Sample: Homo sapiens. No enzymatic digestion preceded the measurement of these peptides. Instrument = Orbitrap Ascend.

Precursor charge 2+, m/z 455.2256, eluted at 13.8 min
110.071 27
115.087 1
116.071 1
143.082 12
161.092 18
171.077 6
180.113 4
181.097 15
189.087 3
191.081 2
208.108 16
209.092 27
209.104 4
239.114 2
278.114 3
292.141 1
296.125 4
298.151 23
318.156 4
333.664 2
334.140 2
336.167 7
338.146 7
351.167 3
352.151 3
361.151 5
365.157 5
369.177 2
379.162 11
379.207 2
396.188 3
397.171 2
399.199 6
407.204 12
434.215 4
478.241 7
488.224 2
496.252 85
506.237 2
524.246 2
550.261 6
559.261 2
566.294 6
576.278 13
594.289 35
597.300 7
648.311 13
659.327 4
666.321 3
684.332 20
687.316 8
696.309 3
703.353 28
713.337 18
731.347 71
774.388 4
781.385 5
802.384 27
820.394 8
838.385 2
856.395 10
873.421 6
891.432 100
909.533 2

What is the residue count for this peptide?
Length: 9 residues.

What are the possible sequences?
QPSTPTHAA
How sure: 0.99

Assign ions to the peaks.
110.071	imm. H
143.082	y2-18
161.092	y2
171.077	internal ST-18
189.087	internal ST
208.108	b2-18
209.092	b2-17
209.104	internal HA
239.114	internal TH
296.125	b3-17
298.151	y3
318.156	internal PTH-18
333.664	y7-18^2
336.167	internal PTH
396.188	b4-18
397.171	b4-17
399.199	y4
407.204	internal PTHA
478.241	y5-18
496.252	y5
594.289	b6-18
597.300	y6
666.321	y7-18
684.332	y7
731.347	b7-18
781.385	y8
802.384	b8-18
820.394	b8